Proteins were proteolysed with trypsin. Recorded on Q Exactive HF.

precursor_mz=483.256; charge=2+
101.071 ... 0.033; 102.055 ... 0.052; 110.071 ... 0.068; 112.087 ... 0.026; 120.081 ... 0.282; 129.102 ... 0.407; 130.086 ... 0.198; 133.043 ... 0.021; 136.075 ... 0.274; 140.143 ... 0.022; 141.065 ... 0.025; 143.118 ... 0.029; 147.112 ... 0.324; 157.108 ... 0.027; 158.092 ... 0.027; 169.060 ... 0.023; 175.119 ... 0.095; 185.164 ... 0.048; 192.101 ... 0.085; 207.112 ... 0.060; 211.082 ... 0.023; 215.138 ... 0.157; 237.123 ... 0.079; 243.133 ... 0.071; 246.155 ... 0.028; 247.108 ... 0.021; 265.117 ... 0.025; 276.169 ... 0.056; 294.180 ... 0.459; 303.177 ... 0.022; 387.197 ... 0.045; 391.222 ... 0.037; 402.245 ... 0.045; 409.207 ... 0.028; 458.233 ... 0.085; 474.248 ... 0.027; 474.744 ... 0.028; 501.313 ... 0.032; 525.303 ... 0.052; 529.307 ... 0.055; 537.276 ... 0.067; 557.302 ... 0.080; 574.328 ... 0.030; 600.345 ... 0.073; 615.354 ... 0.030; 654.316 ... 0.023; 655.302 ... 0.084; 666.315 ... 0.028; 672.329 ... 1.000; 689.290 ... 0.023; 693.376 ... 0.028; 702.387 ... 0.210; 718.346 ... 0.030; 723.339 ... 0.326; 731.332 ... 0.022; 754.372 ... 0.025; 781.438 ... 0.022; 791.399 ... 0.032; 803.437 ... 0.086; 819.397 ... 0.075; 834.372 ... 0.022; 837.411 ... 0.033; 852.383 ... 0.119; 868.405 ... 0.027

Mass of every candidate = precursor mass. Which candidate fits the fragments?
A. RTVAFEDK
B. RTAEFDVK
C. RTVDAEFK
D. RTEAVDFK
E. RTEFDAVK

Choice D (RTEAVDFK). Totals of matched b and y ions: 2 for A, 3 for B, 4 for C, 8 for D and 3 for E.

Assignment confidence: very strong, 99%
Assignments: 102.055 Imm-E, 112.087 Imm-R-NH3, 120.081 Imm-F, 129.102 y1-H2O, 130.086 y1-NH3, 147.112 y1, 276.169 y2-H2O, 294.180 y2, 387.197 b3, 409.207 y3, 458.233 b4, 474.248 p-H2O 2+, 474.744 p-NH3 2+, 529.307 a5, 557.302 b5, 654.316 b6-H2O, 655.302 b6-NH3, 672.329 b6, 791.399 a7, 819.397 b7